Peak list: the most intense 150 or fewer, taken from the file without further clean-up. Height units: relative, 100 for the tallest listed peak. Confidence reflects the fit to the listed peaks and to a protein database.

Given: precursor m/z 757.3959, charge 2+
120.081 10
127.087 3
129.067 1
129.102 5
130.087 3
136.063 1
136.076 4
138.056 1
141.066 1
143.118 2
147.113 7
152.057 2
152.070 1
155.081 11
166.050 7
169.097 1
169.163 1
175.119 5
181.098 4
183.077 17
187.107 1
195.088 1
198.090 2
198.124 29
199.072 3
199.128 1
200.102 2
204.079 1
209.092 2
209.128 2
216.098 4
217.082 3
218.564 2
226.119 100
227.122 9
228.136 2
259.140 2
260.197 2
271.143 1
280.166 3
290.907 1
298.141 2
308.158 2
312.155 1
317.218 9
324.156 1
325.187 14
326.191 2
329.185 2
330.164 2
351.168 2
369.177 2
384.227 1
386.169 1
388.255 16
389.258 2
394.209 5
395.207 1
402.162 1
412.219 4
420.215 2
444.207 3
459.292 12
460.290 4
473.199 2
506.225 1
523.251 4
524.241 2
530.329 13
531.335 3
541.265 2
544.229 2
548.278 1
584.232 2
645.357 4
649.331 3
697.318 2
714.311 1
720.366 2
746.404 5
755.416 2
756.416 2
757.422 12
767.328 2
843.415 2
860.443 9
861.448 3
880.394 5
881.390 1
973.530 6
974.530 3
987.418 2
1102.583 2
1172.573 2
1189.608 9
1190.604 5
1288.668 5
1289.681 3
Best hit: (+26)-AQVSELNTDAAAGLK (prob. 85%)
Monoisotopic mass: 1512.7784 Da | Matched intensity: 70% | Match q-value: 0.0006 | From protein: Ice nucleation protein (PROFUN_00189, A0A2P6P0Y4) | Residues: 201-215 | Neutral mass: 1512.777 Da | Residues the ladder does not order: A1-Q2
Interpreted peaks:
| m/z | ion |
|---|---|
| 147.113 | y1 +K |
| 260.197 | y2 +L |
| 317.218 | y3 +G |
| 388.255 | y4 +A |
| 459.292 | y5 +A |
| 530.329 | y6 +A |
| 645.357 | y7 +D |
| 746.404 | y8 +T |
| 860.443 | y9 +N |
| 973.530 | y10 +L |
| 1102.583 | y11 +E |
| 1189.608 | y12 +S |
| 1288.668 | y13 +V |
| 226.119 | b2 +(+26)-AQ |
| 325.187 | b3 +V |
| 412.219 | b4 +S |
| 541.265 | b5 +E |
| 129.102 | y1-18 |
| 130.087 | y1-17 |
| 843.415 | y9-17 |
| 1172.573 | y12-17 |
| 209.092 | b2-17 |
| 308.158 | b3-17 |
| 394.209 | b4-18 |
| 523.251 | b5-18 |
| 198.124 | a2 |
| 384.227 | a4 |
| 129.067 | int. AG |
| 169.097 | int. VS-18 |
| 187.107 | int. VS |
| 199.072 | int. SE-18 |
| 200.102 | int. AAG |
| 216.098 | int. NT |
| 217.082 | int. SE |
| 228.136 | int. QV |
| 271.143 | int. AAAG |
| 312.155 | int. SEL-18 |
| 330.164 | int. SEL |
| 402.162 | int. NTDA |
| 444.207 | int. QVSE |
| 199.128 | a2 isotope |
| 227.122 | b2 isotope |
| 326.191 | b3 isotope |
| 389.258 | y4 isotope |
| 531.335 | y6 isotope |
| 861.448 | y9 isotope |
| 974.530 | y10 isotope |
| 1190.604 | y12 isotope |
| 1289.681 | y13 isotope |

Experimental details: Proteins were digested with trypsin. Spectra from Q Exactive HF.